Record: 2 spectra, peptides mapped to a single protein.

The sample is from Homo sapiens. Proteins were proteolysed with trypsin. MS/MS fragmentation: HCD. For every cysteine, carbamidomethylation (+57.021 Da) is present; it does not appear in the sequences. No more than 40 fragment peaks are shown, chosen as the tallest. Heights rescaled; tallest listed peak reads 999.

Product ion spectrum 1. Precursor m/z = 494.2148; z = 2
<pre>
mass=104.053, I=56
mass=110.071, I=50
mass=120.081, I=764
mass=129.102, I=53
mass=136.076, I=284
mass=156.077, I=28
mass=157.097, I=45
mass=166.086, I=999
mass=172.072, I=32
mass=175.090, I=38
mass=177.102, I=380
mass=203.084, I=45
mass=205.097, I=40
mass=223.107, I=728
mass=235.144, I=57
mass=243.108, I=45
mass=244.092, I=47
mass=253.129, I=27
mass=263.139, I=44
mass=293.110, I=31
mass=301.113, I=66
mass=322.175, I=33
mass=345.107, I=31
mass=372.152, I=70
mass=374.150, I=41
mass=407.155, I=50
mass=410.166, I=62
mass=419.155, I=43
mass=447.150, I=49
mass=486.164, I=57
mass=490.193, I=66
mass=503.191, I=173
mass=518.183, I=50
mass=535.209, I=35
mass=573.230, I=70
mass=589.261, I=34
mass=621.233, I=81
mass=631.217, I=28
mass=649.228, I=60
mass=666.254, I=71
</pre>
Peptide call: MAGNEYVGF
Confidence: 0.99
Labelled peaks: 166.086 is y1 +F | 223.107 is y2 +G | 322.175 is y3 +V | 203.084 is b2 +MA | 374.150 is b4 +GN | 503.191 is b5 +E | 666.254 is b6 +Y | 205.097 is y2-H2O | 486.164 is b5-NH3 | 649.228 is b6-NH3 | 175.090 is a2 | 129.102 is internal VG-CO | 157.097 is internal VG | 172.072 is internal GN | 235.144 is internal YV-CO | 243.108 is internal AGN | 244.092 is internal NE | 263.139 is internal YV | 293.110 is internal EY | 301.113 is internal GNE | 372.152 is internal AGNE | 407.155 is internal NEY | 104.053 is M immonium | 120.081 is F immonium | 136.076 is Y immonium

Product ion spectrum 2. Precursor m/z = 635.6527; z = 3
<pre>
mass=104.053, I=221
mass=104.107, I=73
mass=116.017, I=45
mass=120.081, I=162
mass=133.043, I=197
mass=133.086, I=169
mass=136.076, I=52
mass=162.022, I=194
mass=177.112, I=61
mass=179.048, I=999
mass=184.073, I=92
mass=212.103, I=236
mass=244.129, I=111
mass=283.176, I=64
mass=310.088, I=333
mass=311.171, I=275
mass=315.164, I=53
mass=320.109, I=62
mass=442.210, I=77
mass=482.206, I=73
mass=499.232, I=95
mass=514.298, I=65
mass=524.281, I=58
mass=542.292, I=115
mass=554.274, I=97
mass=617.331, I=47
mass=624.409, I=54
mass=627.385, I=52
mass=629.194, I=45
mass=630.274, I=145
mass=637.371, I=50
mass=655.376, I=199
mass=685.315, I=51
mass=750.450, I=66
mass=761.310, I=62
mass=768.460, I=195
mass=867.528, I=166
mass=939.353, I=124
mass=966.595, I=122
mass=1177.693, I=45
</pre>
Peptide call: SGVAGGILLVVPNVMGMMC
Confidence: 0.99
Labelled peaks: 179.048 is y1 +C | 310.088 is y2 +M | 629.194 is y5 +MGM | 939.353 is y8 +PNV | 244.129 is b3 +SGV | 315.164 is b4 +A | 542.292 is b7 +GGI | 655.376 is b8 +L | 768.460 is b9 +L | 867.528 is b10 +V | 966.595 is b11 +V | 1177.693 is b13 +PN | 524.281 is b7-H2O | 637.371 is b8-H2O | 750.450 is b9-H2O | 514.298 is a7 | 627.385 is a8 | 212.103 is internal PN | 311.171 is internal VPN | 320.109 is internal MGM | 442.210 is internal PNVM | 499.232 is internal PNVMG | 630.274 is internal PNVMGM | 104.053 is M immonium | 133.043 is C(cam) immonium

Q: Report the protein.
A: Glutaminase kidney isoform, mitochondrial (GLS, O94925).

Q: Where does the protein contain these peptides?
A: MAGNEYVGF (365-373), SGVAGGILLVVPNVMGMMC (482-500).

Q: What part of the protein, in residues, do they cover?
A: Residue count: 28 covered of 669 total (4%).